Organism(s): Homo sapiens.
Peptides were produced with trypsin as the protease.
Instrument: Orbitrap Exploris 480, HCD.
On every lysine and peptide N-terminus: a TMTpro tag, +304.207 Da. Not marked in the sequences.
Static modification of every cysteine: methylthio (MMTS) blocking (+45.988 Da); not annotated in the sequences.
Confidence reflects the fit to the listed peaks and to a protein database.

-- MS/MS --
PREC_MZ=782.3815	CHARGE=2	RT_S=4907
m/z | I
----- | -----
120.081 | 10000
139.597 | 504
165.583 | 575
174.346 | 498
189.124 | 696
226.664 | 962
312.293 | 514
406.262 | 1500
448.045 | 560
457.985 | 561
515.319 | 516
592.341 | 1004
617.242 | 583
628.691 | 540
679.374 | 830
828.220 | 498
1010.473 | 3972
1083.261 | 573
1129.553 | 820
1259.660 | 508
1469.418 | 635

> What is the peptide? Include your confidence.
#1 TWSTDDFFAGL - 0.99

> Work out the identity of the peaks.
y2 = 189.124, b1 = 406.262, b2 = 592.341, b3 = 679.374, b6 = 1010.473, imm. F = 120.081

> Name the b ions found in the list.
b1, b2, b3 and b6.